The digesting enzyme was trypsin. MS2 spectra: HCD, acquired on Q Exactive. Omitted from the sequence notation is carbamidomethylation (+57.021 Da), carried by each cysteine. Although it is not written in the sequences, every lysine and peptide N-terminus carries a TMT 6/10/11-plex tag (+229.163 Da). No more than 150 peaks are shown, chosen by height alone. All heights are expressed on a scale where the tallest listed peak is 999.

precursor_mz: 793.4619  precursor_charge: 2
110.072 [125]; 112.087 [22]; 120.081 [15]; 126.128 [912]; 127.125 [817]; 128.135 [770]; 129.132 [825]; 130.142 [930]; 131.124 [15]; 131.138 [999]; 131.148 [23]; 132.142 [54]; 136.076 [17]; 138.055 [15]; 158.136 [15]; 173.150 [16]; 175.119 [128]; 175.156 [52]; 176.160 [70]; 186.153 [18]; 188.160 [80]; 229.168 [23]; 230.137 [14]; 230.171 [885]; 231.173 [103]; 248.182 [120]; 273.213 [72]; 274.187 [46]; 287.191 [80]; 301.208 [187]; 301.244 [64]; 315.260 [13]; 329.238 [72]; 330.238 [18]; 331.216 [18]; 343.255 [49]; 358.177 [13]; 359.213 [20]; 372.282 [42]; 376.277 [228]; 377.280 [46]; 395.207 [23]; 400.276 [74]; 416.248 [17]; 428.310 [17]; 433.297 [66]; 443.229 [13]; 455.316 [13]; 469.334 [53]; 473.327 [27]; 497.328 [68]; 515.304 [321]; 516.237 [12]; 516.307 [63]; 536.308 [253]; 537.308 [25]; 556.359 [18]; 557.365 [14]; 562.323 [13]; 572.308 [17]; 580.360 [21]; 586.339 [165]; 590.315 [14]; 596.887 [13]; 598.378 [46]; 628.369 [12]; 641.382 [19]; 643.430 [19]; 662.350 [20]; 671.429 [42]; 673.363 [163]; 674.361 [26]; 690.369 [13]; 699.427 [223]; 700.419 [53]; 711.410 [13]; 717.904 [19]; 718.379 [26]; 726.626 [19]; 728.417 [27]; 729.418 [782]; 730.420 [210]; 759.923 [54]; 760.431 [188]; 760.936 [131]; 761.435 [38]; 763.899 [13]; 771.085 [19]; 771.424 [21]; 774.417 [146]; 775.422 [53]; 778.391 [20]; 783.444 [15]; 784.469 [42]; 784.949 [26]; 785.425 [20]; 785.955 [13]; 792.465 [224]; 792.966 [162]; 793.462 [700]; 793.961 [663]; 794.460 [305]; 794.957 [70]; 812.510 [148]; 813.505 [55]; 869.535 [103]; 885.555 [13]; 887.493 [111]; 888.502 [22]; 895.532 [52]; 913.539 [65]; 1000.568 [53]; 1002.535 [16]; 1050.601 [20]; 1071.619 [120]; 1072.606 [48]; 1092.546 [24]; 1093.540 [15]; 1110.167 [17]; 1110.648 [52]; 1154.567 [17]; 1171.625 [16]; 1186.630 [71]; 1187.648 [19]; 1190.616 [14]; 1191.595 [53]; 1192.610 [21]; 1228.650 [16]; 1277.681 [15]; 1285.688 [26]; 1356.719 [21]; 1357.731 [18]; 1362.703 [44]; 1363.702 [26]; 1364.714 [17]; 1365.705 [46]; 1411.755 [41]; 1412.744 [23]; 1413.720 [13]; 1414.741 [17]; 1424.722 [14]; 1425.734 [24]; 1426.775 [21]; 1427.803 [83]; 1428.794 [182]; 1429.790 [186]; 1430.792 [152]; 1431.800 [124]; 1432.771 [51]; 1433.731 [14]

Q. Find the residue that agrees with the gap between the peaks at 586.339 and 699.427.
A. gap=113.088; residue=leucine or isoleucine (L/I); residue mass=113.084

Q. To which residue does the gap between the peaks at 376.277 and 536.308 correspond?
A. The separation is 160.031, consistent with cysteine (C) with carbamidomethylation at residue mass 160.031.

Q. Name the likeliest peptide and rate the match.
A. AVDALLTHCK
Probability correct: 0.99

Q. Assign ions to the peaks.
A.
131.138  reporter
130.142  reporter
126.128  reporter
230.171  whole tag
129.132  reporter
127.125  reporter
128.135  reporter
793.462  prec++
793.961  prec++ M+1
515.304  b3
794.460  prec++ M+2
536.308  y2
376.277  y1
699.427  b5
301.208  b1
586.339  b4
673.363  y3
812.510  b6
774.417  y4
110.072  imm(H)
1071.619  y7
887.493  y5
231.173  whole tag M+1
400.276  b2
273.213  a1
1186.630  y8
794.957  prec++ M+3
913.539  b7
516.307  b3 M+1
132.142  reporter M+1
775.422  y4 M+1
1000.568  y6
895.532  b7-H2O
377.280  y1 M+1
372.282  a2
784.469  prec-H2O++
671.429  a5
1285.688  y9
784.949  prec-NH3++
674.361  y3 M+1
537.308  y2 M+1
131.148  reporter
888.502  y5 M+1
1050.601  b8

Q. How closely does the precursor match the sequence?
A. With a calculated m/z of 793.4604, the error comes to +1.8 ppm.

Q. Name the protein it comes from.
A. Ribosomal L1 domain-containing protein 1 (RSL1D1, O76021), residues 39 to 48.

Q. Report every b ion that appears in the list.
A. b1, b2, b3, b4, b5, b6, b7 and b8.

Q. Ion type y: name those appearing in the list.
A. y1, y2, y3, y4, y5, y6, y7, y8 and y9.